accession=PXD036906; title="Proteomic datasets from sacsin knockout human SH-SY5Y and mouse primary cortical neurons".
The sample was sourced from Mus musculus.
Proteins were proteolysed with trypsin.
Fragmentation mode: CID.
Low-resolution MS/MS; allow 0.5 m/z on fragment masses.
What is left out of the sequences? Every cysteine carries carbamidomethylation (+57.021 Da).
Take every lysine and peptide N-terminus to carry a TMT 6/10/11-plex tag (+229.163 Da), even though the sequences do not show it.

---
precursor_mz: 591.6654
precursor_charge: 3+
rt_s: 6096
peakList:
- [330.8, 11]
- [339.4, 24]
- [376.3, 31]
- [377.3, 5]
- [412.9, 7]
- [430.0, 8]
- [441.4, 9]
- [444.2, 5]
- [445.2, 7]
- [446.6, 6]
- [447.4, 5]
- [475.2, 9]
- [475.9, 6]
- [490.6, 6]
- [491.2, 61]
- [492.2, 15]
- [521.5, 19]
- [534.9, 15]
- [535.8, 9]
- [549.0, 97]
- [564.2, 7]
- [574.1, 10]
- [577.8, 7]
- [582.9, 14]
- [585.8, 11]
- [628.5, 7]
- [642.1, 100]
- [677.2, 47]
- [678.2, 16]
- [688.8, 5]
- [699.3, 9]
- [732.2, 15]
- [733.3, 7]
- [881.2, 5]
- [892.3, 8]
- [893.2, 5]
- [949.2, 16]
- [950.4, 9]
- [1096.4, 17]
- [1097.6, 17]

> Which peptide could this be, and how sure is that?
YILICGFWDK [very strong]

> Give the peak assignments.
  376.3 y1
  377.3 y1 13C
  441.4 y5^2
  446.6 b5^2
  475.2 b6^2
  491.2 y2
  492.2 y2 13C
  521.5 y6^2
  549.0 b7^2
  577.8 y7^2
  585.8 prec-H2O^3
  642.1 b8^2
  677.2 y3
  678.2 y3 13C
  699.3 b9^2
  732.2 b4
  733.3 b4 13C
  881.2 y5
  892.3 b5
  893.2 b5 13C
  949.2 b6
  950.4 b6 13C
  1096.4 b7